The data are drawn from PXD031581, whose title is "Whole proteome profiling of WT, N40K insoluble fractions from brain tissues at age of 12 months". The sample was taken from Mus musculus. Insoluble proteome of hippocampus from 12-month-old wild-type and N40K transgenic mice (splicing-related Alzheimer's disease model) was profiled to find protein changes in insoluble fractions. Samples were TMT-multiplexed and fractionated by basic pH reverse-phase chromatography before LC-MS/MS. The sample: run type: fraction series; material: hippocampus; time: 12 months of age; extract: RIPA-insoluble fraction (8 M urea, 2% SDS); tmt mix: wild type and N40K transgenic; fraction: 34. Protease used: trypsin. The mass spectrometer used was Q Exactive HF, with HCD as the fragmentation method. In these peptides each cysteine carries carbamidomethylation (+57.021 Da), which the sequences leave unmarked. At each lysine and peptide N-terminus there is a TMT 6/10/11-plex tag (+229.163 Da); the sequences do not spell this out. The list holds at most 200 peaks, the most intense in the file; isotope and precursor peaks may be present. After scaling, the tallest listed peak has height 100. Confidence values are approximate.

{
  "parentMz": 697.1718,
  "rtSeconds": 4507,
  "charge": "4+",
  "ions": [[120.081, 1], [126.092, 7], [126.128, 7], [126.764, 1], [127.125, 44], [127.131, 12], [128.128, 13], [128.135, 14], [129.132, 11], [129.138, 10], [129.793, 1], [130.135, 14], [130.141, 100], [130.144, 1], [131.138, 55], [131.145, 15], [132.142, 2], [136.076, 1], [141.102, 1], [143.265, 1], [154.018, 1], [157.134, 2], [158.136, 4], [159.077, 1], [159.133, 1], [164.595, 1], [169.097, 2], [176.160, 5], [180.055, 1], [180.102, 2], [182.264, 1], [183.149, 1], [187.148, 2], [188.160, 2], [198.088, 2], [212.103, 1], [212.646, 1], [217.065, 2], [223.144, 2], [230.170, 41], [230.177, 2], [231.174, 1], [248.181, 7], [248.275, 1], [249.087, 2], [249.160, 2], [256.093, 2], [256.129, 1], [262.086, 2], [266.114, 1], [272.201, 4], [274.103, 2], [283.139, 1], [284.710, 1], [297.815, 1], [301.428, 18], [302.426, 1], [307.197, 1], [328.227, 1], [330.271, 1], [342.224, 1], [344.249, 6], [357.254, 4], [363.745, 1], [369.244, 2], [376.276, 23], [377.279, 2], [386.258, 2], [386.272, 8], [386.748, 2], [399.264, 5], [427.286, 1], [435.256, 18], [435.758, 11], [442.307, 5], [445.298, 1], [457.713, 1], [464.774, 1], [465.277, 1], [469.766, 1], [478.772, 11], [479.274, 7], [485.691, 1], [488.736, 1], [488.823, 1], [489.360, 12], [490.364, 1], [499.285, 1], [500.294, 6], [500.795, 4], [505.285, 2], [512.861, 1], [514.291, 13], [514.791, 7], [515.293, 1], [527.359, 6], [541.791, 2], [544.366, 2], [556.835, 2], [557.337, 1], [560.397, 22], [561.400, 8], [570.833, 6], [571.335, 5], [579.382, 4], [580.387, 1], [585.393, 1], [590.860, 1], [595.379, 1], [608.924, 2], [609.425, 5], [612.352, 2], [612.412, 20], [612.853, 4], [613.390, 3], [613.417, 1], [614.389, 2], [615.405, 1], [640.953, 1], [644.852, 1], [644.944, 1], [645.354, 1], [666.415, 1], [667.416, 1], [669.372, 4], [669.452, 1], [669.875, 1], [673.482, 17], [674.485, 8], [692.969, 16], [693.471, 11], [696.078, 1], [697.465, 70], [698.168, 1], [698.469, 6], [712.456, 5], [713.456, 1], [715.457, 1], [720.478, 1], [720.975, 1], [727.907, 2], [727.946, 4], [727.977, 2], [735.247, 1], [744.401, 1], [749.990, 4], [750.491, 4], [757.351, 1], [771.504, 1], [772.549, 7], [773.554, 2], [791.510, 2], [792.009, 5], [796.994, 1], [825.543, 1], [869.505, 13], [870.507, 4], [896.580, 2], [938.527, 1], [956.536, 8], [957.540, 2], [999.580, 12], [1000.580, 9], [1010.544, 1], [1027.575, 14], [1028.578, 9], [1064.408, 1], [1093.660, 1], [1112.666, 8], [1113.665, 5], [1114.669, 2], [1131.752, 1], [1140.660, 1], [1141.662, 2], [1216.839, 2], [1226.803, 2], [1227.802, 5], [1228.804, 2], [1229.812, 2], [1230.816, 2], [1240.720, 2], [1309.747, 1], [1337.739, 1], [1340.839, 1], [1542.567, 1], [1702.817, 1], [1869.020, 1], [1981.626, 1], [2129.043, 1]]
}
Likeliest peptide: RPISADSAIM[Oxidation]NPASKVIALK (confidence 99%)
Mods: oxidation on M10 | Chemical formula: C115[13C]12H220N29[15N]3O34S | Residues the ladder does not order: P2-S4, A5-D6, P12-A13, S14-K15
Peak identities: tag reporter (130.141) | tag reporter (131.138) | tag reporter (127.125) | intact tag (230.170) | y1 (376.276) | y3 (560.397) | b6 2+ (435.256) | y4 (673.482) | y9 2+ (692.969) | tag reporter (131.145) | tag reporter (130.135) | b8 (1027.575) | tag reporter (128.135) | tag reporter (128.128) | b8 2+ (514.291) | b6 (869.505) | tag reporter (127.131) | y2 (489.360) | a8 (999.580) | b7 2+ (478.772) | y9 2+ isotope (693.471) | tag reporter (129.132) | b6 2+ isotope (435.758) | tag reporter (129.138) | a8 isotope (1000.580) | b8 isotope (1028.578) | y4 isotope (674.485) | y3 isotope (561.400) | b7 (956.536) | a9 (1112.666) | b1 (386.272) | tag reporter (126.128) | y5 (772.549) | b8 2+ isotope (514.791) | b7 2+ isotope (479.274) | b9 2+ (570.833) | int. PASKV (712.456) | b9 2+ isotope (571.335) | a9 isotope (1113.665) | b6 isotope (870.507) | y10 2+ isotope (750.491) | y10 2+ (749.990) | b3-NH3 (579.382) | int. PASK (613.390) | y7 2+ (608.924) | int. PA (169.097) | int. M[Oxidation]N (262.086) | y1 isotope (377.279) | y5 isotope (773.554) | b7 isotope (957.540) | int. SAD (274.103) | int. SKV (544.366) | a9 2nd isotope (1114.669) | tag reporter isotope (132.142) | int. SAD-H2O (256.093) | b8-H2O 2+ (505.285) | int. PASK isotope (614.389) | y7 (1216.839) | int. NP (212.103) | int. PA-CO (141.102) | int. PASKVI (825.543) | int. PASKV isotope (713.456) | b11-CH4SO (1337.739) | intact tag isotope (231.174) | b9 (1140.660) | int. SK-H2O (427.286) | int. ASKV (615.405) | b4-NH3 (666.415) | b4 2+ (342.224) | int. SK (445.298) | y2 isotope (490.364) | b3-NH3 isotope (580.387) | b8-NH3 (1010.544) | b4-NH3 isotope (667.416) | int. SA (159.077) | int. PAS (256.129) | b7-H2O (938.527) | b7-H2O 2+ (469.766) | b8 2+ 2nd isotope (515.293) | tag reporter (130.144) | int. NPA (283.139)